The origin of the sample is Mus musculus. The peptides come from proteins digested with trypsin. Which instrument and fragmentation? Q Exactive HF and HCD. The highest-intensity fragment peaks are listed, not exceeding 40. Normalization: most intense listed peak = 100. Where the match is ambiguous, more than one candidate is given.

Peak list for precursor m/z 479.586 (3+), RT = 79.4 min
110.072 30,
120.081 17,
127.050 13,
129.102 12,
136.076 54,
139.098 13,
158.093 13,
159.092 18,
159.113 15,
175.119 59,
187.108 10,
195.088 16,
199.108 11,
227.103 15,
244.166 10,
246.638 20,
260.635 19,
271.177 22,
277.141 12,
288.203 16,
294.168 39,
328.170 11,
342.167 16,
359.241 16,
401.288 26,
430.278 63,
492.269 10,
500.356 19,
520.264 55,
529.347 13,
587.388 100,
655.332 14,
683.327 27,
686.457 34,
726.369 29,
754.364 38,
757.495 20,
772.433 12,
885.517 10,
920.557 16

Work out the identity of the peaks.
y1 (175.119), y2 (288.203), y3 (359.241), y4 (430.278), y5 (529.347), y7 (772.433), y8 (885.517), y1-NH3 (158.093), y2-NH3 (271.177), Imm-H (110.072), Imm-W (159.092)

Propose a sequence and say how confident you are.
1. GNWGHLDQVAALR: 99%

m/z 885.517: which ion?
m/z: 885.517 | Ion: y8 | Description: the last 8 residues (LDQVAALR), charge 1+